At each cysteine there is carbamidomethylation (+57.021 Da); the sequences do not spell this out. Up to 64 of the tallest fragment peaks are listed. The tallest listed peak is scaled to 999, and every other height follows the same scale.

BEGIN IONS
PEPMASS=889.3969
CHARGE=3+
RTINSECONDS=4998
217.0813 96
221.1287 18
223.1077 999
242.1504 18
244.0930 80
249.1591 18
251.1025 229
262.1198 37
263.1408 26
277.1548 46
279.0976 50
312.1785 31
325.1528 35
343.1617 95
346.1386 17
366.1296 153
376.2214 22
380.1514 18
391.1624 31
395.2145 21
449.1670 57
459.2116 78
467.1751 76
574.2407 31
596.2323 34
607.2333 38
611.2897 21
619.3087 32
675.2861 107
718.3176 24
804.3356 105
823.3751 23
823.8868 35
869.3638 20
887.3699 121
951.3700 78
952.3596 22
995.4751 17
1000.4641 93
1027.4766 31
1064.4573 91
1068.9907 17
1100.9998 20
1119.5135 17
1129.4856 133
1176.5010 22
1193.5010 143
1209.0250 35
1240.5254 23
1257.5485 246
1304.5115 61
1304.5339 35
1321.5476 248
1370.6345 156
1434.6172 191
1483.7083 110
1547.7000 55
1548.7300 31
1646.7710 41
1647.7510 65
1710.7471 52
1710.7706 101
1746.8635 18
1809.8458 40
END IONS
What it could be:
1. SYDTFNEVYLIQELM[Oxidation]ETDM[Oxidation]HR, almost certain
Mods: oxidation on M15 and oxidation on M19
Error: +0.5 ppm
Explained intensity: 83%
Backbone bonds with an ion: 16 of 20
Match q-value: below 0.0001
Measured neutral mass: 2665.169 Da
Peaks accounted for: 217.0813 -> internal DT, 223.1077 -> a2, 242.1504 -> internal IQ, 244.0930 -> internal NE, 249.1591 -> internal YL-CO, 251.1025 -> b2, 262.1198 -> internal FN, 263.1408 -> internal VY, 277.1548 -> internal YL, 279.0976 -> internal YD, 312.1785 -> y2, 325.1528 -> internal NEV-H2O, 343.1617 -> internal NEV, 366.1296 -> b3, 376.2214 -> internal VYL, 391.1624 -> internal FNE, 395.2145 -> y3-CH4SO, 449.1670 -> b4-H2O, 459.2116 -> y3, 467.1751 -> b4, 574.2407 -> y4, 596.2323 -> b5-H2O, 611.2897 -> y5-CH4SO, 675.2861 -> y5, 804.3356 -> y6, 887.3699 -> y7-CH4SO, 951.3700 -> y7, 1064.4573 -> y8, 1129.4856 -> y9-CH4SO, 1193.5010 -> y9, 1257.5485 -> y10-CH4SO, 1304.5339 -> y10-NH3, 1321.5476 -> y10, 1370.6345 -> y11-CH4SO, 1434.6172 -> y11, 1547.7000 -> y12, 1646.7710 -> y13-CH4SO, 1710.7706 -> y13, 1809.8458 -> y14

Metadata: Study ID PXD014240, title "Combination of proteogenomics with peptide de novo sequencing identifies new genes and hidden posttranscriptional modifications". Species: Sordaria macrospora. Sample details: strain: R19027 (wild type); genotype: wild type; genome: PRJNA391581; material: mycelium; time: 7 days; medium: BMM liquid medium; method: trypsin digestion, pH 8. Enzyme: trypsin.